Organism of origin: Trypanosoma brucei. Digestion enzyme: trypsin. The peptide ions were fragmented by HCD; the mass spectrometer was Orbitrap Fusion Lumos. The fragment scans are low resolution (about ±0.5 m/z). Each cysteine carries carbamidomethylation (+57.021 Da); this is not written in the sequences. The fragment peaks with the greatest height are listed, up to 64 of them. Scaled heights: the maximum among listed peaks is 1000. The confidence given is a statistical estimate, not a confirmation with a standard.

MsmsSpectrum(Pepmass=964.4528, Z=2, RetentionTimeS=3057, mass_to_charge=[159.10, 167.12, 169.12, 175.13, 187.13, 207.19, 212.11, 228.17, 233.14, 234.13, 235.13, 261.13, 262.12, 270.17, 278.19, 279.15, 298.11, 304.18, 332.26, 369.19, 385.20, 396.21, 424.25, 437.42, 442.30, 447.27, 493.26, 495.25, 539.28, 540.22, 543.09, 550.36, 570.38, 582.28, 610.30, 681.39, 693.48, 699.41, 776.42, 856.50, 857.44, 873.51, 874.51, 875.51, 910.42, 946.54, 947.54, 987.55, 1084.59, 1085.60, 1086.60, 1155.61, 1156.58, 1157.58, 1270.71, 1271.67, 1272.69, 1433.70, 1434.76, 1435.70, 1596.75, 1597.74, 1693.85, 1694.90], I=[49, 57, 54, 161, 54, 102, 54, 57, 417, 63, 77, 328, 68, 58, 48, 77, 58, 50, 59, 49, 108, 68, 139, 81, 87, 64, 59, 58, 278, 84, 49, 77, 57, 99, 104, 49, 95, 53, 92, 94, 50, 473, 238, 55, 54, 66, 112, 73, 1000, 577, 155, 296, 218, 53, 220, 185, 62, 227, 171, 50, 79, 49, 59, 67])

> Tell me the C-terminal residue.
Arginine, i.e. R.

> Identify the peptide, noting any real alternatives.
AYPYYDAPNPPEFVER
ID confidence: secure

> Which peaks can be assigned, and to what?
y1 175.13 | a2 207.19 | b2 235.13 | b3 332.26 | y3-H2O 385.20 | b4 495.25 | y4 550.36 | y6 776.42 | y7-NH3 856.50 | y7-NH3 M+1 857.44 | y7 873.51 | y7 M+1 874.51 | y8 987.55 | y9 1084.59 | y9 M+1 1085.60 | y10 1155.61 | y10 M+1 1156.58 | y11 1270.71 | y11 M+1 1271.67 | y12 1433.70 | y12 M+1 1434.76 | y14 1693.85 | y14 M+1 1694.90

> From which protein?
Uncharacterized protein (Tb08.5H5.370, Q57UK0), residues 208 to 223.

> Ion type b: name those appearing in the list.
b2, b3 and b4.

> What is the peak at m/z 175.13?
m/z 175.13 is identified as y1, representing the last residue (R), charge 1+.

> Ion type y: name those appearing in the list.
y1, y4, y6, y7, y8, y9, y10, y11, y12 and y14.